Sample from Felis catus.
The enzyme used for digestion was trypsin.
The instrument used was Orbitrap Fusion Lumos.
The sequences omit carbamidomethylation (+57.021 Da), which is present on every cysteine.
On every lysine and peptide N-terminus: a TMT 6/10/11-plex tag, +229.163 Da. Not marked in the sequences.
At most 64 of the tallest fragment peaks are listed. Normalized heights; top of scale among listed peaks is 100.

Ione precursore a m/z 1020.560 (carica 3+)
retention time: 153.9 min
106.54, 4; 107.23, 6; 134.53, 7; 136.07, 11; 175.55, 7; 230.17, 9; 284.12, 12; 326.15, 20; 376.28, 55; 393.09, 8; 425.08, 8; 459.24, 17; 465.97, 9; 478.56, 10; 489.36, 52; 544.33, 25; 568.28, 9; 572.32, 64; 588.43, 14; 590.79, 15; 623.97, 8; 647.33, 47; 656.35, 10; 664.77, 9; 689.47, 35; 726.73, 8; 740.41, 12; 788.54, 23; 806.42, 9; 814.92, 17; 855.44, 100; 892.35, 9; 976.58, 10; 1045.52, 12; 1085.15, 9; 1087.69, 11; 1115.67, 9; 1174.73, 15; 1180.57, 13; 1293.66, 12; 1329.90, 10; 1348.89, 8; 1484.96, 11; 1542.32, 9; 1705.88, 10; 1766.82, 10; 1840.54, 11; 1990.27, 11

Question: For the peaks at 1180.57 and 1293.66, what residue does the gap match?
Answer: With a residue mass of 113.08, leucine or isoleucine (L/I) matches the gap of 113.09.

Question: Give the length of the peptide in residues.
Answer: A total of 26 residues.

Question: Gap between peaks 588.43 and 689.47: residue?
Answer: Gap: 101.04 | Match: threonine (T) | Residue mass: 101.05

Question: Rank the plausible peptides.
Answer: DGGIPADPNNIYLSTGASDAIVTVLK, 0.99

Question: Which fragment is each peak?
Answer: 376.28 -> y1 +K | 489.36 -> y2 +L | 588.43 -> y3 +V | 689.47 -> y4 +T | 788.54 -> y5 +V | 1087.69 -> y8 +DAI | 1174.73 -> y9 +S | 459.24 -> b3 +DGG | 572.32 -> b4 +I | 740.41 -> b6 +PA | 855.44 -> b7 +D | 1180.57 -> b10 +PNN | 1293.66 -> b11 +I | 544.33 -> a4 | 284.12 -> int PAD | 326.15 -> int PNN | 136.07 -> imm. Y | 230.17 -> cleaved tag

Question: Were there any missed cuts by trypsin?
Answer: Missed cleavages: none.

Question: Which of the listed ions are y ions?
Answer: y1, y2, y3, y4, y5, y8 and y9.